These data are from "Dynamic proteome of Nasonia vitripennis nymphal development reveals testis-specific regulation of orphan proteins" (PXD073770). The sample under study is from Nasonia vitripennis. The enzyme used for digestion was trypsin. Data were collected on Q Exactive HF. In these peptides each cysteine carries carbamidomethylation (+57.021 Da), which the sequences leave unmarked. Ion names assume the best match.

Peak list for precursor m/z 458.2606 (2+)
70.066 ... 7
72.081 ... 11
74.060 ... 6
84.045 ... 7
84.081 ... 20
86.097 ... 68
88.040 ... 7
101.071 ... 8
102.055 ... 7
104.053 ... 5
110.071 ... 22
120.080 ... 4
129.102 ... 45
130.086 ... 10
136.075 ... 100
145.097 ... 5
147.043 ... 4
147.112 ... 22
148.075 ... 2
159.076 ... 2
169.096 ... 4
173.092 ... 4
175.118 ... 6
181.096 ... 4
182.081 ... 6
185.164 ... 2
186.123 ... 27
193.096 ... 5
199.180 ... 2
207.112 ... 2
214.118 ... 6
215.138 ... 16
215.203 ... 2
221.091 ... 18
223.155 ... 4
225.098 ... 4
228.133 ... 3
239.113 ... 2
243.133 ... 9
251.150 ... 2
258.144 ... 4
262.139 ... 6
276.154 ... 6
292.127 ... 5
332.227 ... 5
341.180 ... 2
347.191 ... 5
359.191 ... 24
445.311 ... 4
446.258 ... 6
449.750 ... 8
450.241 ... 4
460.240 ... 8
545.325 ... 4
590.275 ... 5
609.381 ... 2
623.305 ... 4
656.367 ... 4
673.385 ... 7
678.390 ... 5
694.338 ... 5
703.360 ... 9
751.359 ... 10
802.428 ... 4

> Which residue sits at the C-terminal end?
K, that is, lysine.

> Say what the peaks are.
147.112 [y1 +K], 276.154 [y2 +E], 347.191 [y3 +A], 446.258 [y4 +V], 545.325 [y5 +V], 673.385 [y6 +Q], 802.428 [y7 +E], 243.133 [b2 +IE], 129.102 [y1-H2O], 130.086 [y1-NH3], 258.144 [y2-H2O], 215.138 [a2], 449.750 [precursor-NH3^2], 72.081 [immonium V], 84.045 [immonium E-H2O], 84.081 [immonium K-NH3], 86.097 [immonium L/I], 101.071 [immonium Q], 102.055 [immonium E]

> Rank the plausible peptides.
IEQVVAEK (confidence 0.99)
Likely also present: YGAYTPDK/2 at m/z 457.72, with 221.091 [b2], 262.139 [y2], 292.127 [b3], 359.191 [y3], 460.240 [y4], 694.338 [y6], 751.359 [y7]